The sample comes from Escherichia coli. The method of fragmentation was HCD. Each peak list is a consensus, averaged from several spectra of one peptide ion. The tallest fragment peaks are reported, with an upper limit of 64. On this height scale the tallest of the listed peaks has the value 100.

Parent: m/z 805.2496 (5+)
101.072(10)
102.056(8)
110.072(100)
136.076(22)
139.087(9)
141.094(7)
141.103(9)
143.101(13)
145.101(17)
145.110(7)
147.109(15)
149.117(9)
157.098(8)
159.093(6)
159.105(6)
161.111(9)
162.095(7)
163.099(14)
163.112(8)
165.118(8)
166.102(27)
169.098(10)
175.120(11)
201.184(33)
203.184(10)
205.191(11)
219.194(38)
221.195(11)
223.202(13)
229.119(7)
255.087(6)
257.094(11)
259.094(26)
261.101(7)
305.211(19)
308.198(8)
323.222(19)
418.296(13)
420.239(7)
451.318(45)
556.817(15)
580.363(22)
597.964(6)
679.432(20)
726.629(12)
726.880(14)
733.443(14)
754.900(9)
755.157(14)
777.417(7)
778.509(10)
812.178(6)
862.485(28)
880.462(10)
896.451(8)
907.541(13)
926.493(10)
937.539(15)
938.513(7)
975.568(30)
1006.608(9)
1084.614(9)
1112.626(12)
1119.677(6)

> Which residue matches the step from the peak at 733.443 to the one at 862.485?
Peak-to-peak difference 129.042; matches glutamate (E), residue mass 129.043.

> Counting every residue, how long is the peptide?
Peptide length = 27 residues.

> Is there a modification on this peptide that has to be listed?
Yes, record an iTRAQ 8-plex tag on the N-terminus, carbamidomethylation on C15, an iTRAQ 8-plex tag on K20 and an iTRAQ 8-plex tag on K27.

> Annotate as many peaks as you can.
y1+ 451.318, y2+ 580.363, y3+ 679.432, y4+ 778.509, y5+ 907.541, y6+ 1006.608, y19+++ 938.513, b1+ 418.296, b4+ 733.443, b5+ 862.485, b6+ 975.568, b7+ 1112.626, b7++ 556.817, int PPI 308.198, E immonium 102.056, H immonium 110.072, Y immonium 136.076, tag ion 305.211

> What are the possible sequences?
{"[+304.2054]-LTVDELHPPIPGYEC[+57.0215]PPNHK[+304.2054]LVEVVEK[+304.2054]": 0.99}

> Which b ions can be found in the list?
b1, b4, b5, b6 and b7.

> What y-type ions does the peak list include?
y1, y2, y3, y4, y5, y6 and y19.

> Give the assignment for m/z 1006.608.
m/z: 1006.608 | Ion: y6+ | Description: the last 6 residues (VEVVEK), charge 1+